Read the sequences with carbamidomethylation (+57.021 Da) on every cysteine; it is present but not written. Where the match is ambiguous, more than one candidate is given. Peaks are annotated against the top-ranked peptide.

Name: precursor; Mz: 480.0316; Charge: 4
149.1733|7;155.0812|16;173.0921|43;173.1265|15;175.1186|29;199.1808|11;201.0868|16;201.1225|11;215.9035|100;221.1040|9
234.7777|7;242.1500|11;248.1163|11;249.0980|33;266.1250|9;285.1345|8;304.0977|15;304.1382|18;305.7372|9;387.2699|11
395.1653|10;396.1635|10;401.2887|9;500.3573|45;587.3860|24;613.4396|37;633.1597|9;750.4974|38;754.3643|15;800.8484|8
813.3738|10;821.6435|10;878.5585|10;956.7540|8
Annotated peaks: {"500.3573": "y4", "173.0921": "a2", "750.4974": "y6", "613.4396": "y5", "175.1186": "y1", "201.0868": "b2", "173.1265": "int LS-CO", "201.1225": "int LS", "242.1500": "int LQ", "387.2699": "y3", "395.1653": "int EQH", "878.5585": "y7", "266.1250": "int QH", "285.1345": "int HF"}
Candidate: AEQHFLSILQHLLLVR
ID confidence: confident
PTMs: none | Formula: C89H145N25O22 | Monoisotopic mass: 1916.0996 Da | Share of listed intensity explained: 46% | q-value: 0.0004 | Species: Bos taurus

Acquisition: Sample origin: Bos taurus. Sample conditions: material: anterior pituitary; time: 21 weeks of age. Protease used: trypsin. Instrument = Q Exactive HF; fragmentation = HCD.